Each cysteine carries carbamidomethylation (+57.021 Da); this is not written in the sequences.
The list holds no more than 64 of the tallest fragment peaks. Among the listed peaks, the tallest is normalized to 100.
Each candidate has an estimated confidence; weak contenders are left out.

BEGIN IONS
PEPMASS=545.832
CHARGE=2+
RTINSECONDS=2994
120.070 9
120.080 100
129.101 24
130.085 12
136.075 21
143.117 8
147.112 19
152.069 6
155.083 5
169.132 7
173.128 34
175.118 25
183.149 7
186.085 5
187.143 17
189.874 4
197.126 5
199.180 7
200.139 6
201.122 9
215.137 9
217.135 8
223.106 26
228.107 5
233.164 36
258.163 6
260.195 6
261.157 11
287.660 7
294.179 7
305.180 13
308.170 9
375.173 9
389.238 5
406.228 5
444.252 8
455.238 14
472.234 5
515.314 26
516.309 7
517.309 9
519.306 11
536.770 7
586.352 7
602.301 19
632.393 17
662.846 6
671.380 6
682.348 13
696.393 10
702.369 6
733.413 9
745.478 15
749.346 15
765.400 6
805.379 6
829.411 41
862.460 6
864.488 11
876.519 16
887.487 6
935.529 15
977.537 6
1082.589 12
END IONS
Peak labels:
ion	m/z
y1-18	129.101
y1-17	130.085
y1	147.112
a2	187.143
b2-18	197.126
b2	215.137
y3	305.180
y4	406.228
y5	519.306
y6	632.393
y7	745.478
y8	876.519
Peptide: LTMLLLTASK
Reliability: very high, 99%
PTMs: none | Formula: C49H91N11O14S | Matched intensity: 20% | Backbone bonds with an ion: 7 of 9 | Order not shown by the fragments: L1-T2, A8-S9

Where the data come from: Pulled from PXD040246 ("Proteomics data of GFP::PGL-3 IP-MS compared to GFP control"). Species: Caenorhabditis elegans. Sample conditions: material: embryos; treatment: heat stress (26 °C); extract: GFP-Trap immunoprecipitation. The digestion used trypsin. The spectra come from Orbitrap Exploris 480, and fragmentation was by HCD.